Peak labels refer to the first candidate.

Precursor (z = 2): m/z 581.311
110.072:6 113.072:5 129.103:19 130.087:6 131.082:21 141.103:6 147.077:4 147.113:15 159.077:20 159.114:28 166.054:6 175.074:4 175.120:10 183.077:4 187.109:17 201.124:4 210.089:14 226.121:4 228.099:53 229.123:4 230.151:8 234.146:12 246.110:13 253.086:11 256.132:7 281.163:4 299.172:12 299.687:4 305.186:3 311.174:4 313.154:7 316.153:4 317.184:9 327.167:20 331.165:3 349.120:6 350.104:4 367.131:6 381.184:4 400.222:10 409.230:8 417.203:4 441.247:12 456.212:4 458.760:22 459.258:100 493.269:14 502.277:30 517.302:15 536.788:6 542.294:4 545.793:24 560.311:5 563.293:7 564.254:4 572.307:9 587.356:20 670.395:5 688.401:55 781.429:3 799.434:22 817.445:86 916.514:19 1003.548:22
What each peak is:
y1-H2O 129.103
y1-NH3 130.087
a2 131.082
internal SS-CO 147.077
y1 147.113
b2 159.077
internal SV-CO 159.114
internal SS 175.074
internal SV 187.109
internal PGA 226.121
b3-H2O 228.099
internal TK 230.151
y2 234.146
b3 246.110
y3 305.186
internal PGAS 313.154
internal SVE 316.153
b4-H2O 327.167
y8-H2O²⁺ 400.222
y8²⁺ 409.230
internal SVET 417.203
y5-H2O 441.247
b5-H2O 456.212
y9²⁺ 458.760
y5 459.258
y10-H2O²⁺ 493.269
y10²⁺ 502.277
y11-H2O²⁺ 536.788
y11²⁺ 545.793
prec-H2O²⁺ 572.307
y6 587.356
y7-H2O 670.395
y7 688.401
y8-H2O 799.434
y8 817.445
y9 916.514
y10 1003.548
Peptide candidates:
1. ASSVETKPGASK (99%)
Elemental formula: C48H84N14O19
Taxon: Homo sapiens
Residues the ladder does not order: P8-G9

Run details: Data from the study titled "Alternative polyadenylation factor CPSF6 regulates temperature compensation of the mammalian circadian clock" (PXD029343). The sample was taken from Homo sapiens. The sample: strain: U-2 OS; material: cells. Digestion protease: trypsin. Spectra were recorded on Q Exactive HF using HCD fragmentation.